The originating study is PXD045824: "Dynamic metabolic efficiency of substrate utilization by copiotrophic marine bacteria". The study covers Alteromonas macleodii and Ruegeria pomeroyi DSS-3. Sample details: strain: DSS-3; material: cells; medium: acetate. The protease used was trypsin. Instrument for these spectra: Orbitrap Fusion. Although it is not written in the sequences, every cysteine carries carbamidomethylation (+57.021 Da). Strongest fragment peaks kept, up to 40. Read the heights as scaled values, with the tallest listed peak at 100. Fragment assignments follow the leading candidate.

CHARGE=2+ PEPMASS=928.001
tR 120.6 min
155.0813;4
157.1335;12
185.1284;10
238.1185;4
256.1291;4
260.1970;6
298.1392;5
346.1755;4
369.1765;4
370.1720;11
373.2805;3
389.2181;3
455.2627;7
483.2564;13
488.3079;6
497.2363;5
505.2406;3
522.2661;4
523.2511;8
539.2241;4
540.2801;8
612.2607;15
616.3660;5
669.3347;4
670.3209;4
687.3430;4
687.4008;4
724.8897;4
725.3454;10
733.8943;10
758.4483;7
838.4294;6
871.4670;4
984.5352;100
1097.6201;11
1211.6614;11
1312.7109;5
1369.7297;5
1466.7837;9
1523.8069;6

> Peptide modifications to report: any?
No modification to report.

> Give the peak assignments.
m/z 260.1970: y2
m/z 373.2805: y3
m/z 488.3079: y4
m/z 616.3660: y5
m/z 687.4008: y6
m/z 984.5352: y9
m/z 1097.6201: y10
m/z 1211.6614: y11
m/z 1312.7109: y12
m/z 1369.7297: y13
m/z 1466.7837: y14
m/z 733.8943: y14^2
m/z 1523.8069: y15
m/z 185.1284: b2
m/z 389.2181: b4
m/z 871.4670: b9
m/z 724.8897: y14-H2O^2
m/z 157.1335: a2
m/z 155.0813: internal-GP
m/z 238.1185: internal-PGT-H2O
m/z 256.1291: internal-PGT
m/z 298.1392: internal-PEA
m/z 369.1765: internal-PEAA
m/z 370.1720: internal-PGTN
m/z 483.2564: internal-PGTNI
m/z 497.2363: internal-PEAAQ
m/z 612.2607: internal-PEAAQD

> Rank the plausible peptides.
AIFGPGTNIPEAAQDILK [0.99]

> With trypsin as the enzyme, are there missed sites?
No missed cleavages.